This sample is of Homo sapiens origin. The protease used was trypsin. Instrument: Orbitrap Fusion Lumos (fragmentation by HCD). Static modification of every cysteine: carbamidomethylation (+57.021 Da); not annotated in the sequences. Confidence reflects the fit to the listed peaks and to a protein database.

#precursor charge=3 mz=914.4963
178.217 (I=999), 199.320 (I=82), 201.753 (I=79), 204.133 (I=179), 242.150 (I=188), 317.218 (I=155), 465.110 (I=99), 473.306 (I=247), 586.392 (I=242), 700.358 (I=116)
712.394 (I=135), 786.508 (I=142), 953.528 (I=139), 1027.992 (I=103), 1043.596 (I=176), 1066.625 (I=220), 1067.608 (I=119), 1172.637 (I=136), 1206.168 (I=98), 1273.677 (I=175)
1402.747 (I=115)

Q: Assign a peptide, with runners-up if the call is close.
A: LQLK[GG]DQLLCLETEQESILGVIGK - confident, 99%

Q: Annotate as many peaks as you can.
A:
y2 204.133
b2 242.150
y3 317.218
y5 473.306
y6 586.392
b5 712.394
y8 786.508
b7 953.528
y10 1043.596
b8 1066.625
y11 1172.637
y12 1273.677
y13 1402.747